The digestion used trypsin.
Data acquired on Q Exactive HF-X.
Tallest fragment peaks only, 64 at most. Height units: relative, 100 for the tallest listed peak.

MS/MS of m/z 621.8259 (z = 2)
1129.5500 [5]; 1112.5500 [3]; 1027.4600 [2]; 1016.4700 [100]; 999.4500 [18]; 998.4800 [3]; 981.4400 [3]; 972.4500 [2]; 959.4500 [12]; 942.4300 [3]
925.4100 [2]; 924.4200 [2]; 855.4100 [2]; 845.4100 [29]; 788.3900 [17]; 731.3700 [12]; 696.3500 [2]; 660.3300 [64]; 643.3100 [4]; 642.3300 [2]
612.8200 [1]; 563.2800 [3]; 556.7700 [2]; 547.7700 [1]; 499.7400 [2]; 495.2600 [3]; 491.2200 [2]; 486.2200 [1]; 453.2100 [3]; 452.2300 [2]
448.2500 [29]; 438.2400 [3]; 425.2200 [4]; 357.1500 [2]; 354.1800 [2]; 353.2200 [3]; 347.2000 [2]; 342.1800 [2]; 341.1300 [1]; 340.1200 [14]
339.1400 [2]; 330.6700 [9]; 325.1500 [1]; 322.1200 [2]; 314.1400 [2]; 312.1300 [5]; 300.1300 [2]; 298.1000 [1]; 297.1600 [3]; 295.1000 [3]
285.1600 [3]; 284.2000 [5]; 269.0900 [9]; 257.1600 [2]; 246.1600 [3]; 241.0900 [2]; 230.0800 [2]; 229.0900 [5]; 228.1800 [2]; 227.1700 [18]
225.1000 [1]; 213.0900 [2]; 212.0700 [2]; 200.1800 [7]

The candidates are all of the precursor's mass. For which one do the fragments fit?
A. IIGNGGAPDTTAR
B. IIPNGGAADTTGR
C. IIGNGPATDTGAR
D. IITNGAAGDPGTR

Answer: A

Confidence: 99%
Ion assignments: [(246.16, "y2+"), (284.20, "b3+"), (300.13, "internal NGGA"), (330.67, "y6++"), (347.20, "y3+"), (438.24, "b5-NH3+"), (448.25, "y4+"), (486.22, "internal PDTTA"), (495.26, "b6-NH3+"), (499.74, "y11-H2O++"), (556.77, "y12-NH3++"), (563.28, "y5+"), (612.82, "precursor-H2O++"), (642.33, "y6-H2O+"), (643.31, "y6-NH3+"), (660.33, "y6+"), (731.37, "y7+"), (788.39, "y8+"), (845.41, "y9+"), (942.43, "y10-NH3+"), (959.45, "y10+"), (998.48, "y11-H2O+"), (999.45, "y11-NH3+"), (1016.47, "y11+"), (1112.55, "y12-NH3+"), (1129.55, "y12+")]